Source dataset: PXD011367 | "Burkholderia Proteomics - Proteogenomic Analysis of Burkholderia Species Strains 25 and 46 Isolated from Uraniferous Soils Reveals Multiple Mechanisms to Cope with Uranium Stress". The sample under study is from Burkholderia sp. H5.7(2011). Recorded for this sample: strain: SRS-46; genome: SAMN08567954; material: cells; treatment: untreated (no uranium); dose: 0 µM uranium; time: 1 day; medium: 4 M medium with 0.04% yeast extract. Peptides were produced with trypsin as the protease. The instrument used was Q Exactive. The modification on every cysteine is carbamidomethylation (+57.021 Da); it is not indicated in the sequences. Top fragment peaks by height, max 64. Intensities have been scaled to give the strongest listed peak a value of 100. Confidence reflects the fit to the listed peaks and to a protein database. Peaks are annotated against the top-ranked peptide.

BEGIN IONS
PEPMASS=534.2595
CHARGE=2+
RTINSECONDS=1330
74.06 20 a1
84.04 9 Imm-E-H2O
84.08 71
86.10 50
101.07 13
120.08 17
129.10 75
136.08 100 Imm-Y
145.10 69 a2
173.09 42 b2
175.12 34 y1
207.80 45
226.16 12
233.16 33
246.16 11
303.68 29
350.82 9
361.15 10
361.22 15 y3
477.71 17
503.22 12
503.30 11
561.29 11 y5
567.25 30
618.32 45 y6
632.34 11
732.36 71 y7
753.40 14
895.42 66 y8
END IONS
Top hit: TAYNGAESVR, probability 0.99
Modifications: none; Chemical formula: C44H70N14O17; Precursor mass error: +0.1 ppm; Cleavages seen: 6 of 9; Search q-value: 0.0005